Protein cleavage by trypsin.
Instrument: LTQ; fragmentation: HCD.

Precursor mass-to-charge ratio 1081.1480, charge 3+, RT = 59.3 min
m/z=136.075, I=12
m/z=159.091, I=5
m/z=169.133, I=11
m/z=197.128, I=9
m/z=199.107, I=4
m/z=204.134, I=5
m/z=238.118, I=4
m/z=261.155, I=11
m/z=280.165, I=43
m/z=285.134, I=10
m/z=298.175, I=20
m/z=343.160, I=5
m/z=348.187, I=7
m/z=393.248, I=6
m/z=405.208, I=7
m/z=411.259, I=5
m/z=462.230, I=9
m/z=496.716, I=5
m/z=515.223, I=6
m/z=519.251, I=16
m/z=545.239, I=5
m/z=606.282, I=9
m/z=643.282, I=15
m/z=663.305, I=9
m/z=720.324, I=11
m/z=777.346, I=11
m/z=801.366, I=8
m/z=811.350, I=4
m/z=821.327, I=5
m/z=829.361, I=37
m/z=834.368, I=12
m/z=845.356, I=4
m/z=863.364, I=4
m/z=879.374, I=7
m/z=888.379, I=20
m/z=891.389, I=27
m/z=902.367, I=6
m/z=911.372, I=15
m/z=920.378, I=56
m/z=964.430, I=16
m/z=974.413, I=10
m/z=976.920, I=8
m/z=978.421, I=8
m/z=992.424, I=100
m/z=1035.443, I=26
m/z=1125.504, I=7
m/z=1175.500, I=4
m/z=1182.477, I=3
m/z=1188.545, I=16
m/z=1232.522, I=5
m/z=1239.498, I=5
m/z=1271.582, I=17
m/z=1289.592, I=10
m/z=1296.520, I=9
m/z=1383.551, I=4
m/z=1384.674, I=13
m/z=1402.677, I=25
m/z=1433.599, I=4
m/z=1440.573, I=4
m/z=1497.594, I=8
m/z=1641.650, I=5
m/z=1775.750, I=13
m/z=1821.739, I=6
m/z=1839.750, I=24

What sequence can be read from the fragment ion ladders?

The precursor appears at m/z 1081.1480 with charge 3+; its neutral mass is 3240.422 Da.

y series, read from the C-terminus, beginning at water plus a proton (19.018):
y2 204.134: +185.116 = possibly G + K (order not shown)
y3 261.155: +57.021 = G
y4 348.187: +87.032 = S
y5 405.208: +57.021 = G
y6 462.230: +57.022 = G
y7 519.251: +57.021 = G
y8 606.282: +87.031 = S
y9 663.305: +57.023 = G
y10 720.324: +57.019 = G
y11 777.346: +57.022 = G
y12 834.368: +57.022 = G
y13 891.389: +57.021 = G
y14 978.421: +87.032 = S
y15 1035.443: +57.022 = G
y16 1182.477: +147.034 = M(+15.99)
y17 1239.498: +57.021 = G
y18 1296.520: +57.022 = G
y19 1383.551: +87.031 = S
y20 1440.573: +57.022 = G
y21 1497.594: +57.021 = G
y23 1641.650: +144.056 = possibly G + S (order not shown)
y25 1839.750: +198.100 = possibly P + T (order not shown)
Final y -> MH+: 1401.68 = unidentified residues

b series, N-terminal end first, starting from the mass of a proton (1.007):
b2 285.134: +284.127 = possibly F + H (order not shown)
b4 515.223: +230.089 = possibly E + T, or M + V (order not shown)
b5 643.282: +128.059 = Q
b6 829.361: +186.079 = W
b7 992.424: +163.063 = Y
b9 1188.545: +196.121 = possibly P + V (order not shown)
b10 1289.592: +101.047 = T
b11 1402.677: +113.085 = L/I

These singly charged ions give only part of the sequence: [gap 284.127][gap 230.089]QWY[gap 196.121]TL[gap 198.100][gap 144.056]GGSGGM(ox)GSGGGGGSGGGSG[gap 185.116]. L is written for L/I.

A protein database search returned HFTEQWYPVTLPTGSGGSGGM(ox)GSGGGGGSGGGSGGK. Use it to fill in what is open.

HF weighs 284.127, for the gap of 284.127.
TE weighs 230.090, for the gap of 230.089.
PV weighs 196.121, for the gap of 196.121.
PT weighs 198.100, for the gap of 198.100.
GS weighs 144.053, for the gap of 144.056.
GK weighs 185.116, for the gap of 185.116.
Calculated mass 3240.417 Da; observed 3240.422 Da.

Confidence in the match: high
Ion assignments: {"204.134": "y2", "261.155": "y3", "348.187": "y4", "405.208": "y5", "462.230": "y6", "519.251": "y7", "606.282": "y8", "663.305": "y9", "720.324": "y10", "777.346": "y11", "834.368": "y12", "891.389": "y13", "978.421": "y14", "1035.443": "y15", "1182.477": "y16", "1239.498": "y17", "1296.520": "y18", "1383.551": "y19", "1440.573": "y20", "1497.594": "y21", "1641.650": "y23", "821.327": "y23^2+", "1839.750": "y25", "920.378": "y25^2+", "976.920": "y26^2+", "1125.504": "y29^2+", "285.134": "b2", "515.223": "b4", "643.282": "b5", "829.361": "b6", "992.424": "b7", "496.716": "b7^2+", "545.239": "b8^2+", "1188.545": "b9", "1289.592": "b10", "1402.677": "b11", "1175.500": "y17-CH4SO", "1232.522": "y18-CH4SO", "1433.599": "y21-CH4SO", "1775.750": "y25-CH4SO", "1821.739": "y25-H2O", "888.379": "y25-CH4SO^2+", "911.372": "y25-H2O^2+", "811.350": "b6-H2O", "974.413": "b7-H2O", "1271.582": "b10-H2O", "1384.674": "b11-H2O", "801.366": "a6", "964.430": "a7", "169.133": "PV-CO internal", "197.128": "PV internal", "199.107": "PT internal", "280.165": "PVT-H2O internal", "298.175": "PVT internal", "343.160": "PTGS internal", "411.259": "PVTL internal", "136.075": "imm Y", "159.091": "imm W"}